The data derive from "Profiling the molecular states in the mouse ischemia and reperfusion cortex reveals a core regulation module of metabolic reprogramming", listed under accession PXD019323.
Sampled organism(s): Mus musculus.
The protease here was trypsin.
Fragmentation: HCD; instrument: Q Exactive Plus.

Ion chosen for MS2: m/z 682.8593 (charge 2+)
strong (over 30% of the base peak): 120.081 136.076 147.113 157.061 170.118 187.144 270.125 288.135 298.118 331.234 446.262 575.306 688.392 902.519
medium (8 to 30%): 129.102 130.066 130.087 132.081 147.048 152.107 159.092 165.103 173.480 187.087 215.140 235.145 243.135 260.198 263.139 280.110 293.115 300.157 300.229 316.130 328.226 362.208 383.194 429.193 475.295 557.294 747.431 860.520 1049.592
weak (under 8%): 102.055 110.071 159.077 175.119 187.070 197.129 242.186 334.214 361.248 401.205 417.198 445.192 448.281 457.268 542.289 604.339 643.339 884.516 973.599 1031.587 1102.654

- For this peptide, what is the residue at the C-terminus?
  K, lysine.

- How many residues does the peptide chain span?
  10 residues long.

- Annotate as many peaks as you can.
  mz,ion
147.113,y1 +K
260.198,y2 +I
331.234,y3 +A
446.262,y4 +D
575.306,y5 +E
688.392,y6 +I
902.519,y7 +K[+86.0368]
1049.592,y8 +F
316.130,b2 +EW
129.102,y1-H2O
130.087,y1-NH3
242.186,y2-H2O
557.294,y5-H2O
884.516,y7-H2O
1031.587,y8-H2O
298.118,b2-H2O
445.192,b3-H2O
102.055,a1
288.135,a2
159.077,int(DA-CO)
187.070,int(DA)
215.140,int(IE-CO)
243.135,int(IE)
300.157,int(DAI)
300.229,int(K[+86.0368]I-CO)
328.226,int(K[+86.0368]I)
334.214,int(FK[+86.0368]-CO)
362.208,int(FK[+86.0368])
457.268,int(K[+86.0368]IE)
475.295,int(FK[+86.0368]I)
604.339,int(FK[+86.0368]IE)
120.081,F immonium
159.092,W immonium

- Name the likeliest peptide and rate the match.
  1. EWFK[+86.0368]IEDAIK: very likely, 90%

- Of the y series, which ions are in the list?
  y1, y2, y3, y4, y5, y6, y7 and y8.

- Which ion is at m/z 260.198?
  Ion: y2. m/z: 260.198. Corresponds to the last 2 residues (IK), charge 1+.

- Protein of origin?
  Diphosphoinositol polyphosphate phosphohydrolase 1 (Nudt3, Q9JI46), residues 118 to 127; number of other genes with the same peptide: 2.

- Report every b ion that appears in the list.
  b2.